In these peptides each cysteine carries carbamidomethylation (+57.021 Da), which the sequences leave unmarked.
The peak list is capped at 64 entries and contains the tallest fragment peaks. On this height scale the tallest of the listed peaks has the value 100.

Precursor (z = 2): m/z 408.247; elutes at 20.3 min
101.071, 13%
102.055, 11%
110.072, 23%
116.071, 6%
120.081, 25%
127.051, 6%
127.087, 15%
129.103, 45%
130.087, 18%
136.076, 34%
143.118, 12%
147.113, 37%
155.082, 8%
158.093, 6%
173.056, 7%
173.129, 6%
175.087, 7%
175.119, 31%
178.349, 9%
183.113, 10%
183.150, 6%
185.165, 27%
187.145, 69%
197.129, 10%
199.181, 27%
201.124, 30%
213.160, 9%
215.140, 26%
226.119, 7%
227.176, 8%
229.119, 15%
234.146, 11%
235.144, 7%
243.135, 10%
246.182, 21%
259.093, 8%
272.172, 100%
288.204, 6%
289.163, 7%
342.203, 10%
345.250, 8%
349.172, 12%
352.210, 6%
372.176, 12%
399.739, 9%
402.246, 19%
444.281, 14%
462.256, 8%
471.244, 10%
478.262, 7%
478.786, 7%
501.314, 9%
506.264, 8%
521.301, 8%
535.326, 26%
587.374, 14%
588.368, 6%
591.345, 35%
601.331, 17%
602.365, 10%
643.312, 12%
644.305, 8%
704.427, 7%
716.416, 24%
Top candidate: VEELVVK
Estimated confidence: 99%
Modified residues: none
Chemical formula: C37H66N8O12
Calculated monoisotopic mass: 814.4800 Da
Backbone bonds with an ion: 5 of 6
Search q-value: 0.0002
Order not fixed by the main ion series: E3-L4
Assignments: 147.11: y(1)+; 246.18: y(2)+; 345.25: y(3)+; 587.37: y(5)+; 716.42: y(6)+; 229.12: b(2)+; 471.24: b(4)+; 129.10: y(1)-H2O+; 130.09: y(1)-NH3+; 201.12: a(2)+; 399.74: p-NH3++; 102.06: imm. E

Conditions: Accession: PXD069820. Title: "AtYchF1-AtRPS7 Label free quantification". The material is from Arabidopsis thaliana. Experimental condition: material: whole seedlings; time: 11 days old. Peptides were generated by digestion with trypsin. How were the spectra acquired? On Orbitrap Fusion Lumos, using HCD.